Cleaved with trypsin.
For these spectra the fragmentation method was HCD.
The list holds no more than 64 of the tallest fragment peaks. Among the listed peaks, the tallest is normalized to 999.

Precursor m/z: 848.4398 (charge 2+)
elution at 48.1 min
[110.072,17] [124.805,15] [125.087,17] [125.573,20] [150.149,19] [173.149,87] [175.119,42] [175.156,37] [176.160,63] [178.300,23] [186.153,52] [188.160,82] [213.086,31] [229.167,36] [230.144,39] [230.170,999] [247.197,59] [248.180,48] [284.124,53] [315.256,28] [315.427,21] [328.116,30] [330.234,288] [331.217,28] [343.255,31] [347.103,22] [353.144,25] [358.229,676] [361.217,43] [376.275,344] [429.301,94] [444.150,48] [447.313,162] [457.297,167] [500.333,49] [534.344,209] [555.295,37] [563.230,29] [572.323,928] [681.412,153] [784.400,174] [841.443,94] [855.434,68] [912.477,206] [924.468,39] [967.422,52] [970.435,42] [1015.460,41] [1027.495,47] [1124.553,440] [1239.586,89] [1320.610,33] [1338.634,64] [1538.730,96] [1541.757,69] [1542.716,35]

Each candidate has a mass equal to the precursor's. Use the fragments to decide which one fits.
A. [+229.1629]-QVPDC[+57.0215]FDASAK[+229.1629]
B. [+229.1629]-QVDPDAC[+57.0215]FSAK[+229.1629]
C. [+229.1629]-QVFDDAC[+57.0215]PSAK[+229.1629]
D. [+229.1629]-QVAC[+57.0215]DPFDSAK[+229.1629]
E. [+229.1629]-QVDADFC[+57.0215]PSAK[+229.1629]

Answer: B

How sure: high, 99%
Explained peaks:
213.086  int DP
230.170  tag ion
284.124  int PDA
328.116  int DPD
330.234  a1
347.103  int DAC[+57.0215]
358.229  b1
376.275  y1
429.301  a2
447.313  y2
457.297  b2
534.344  y3
555.295  b3-NH3
572.323  b3
681.412  y4
784.400  b5
841.443  y5
855.434  b6
912.477  y6
1015.460  b7
1027.495  y7
1124.553  y8
1239.586  y9
1320.610  b10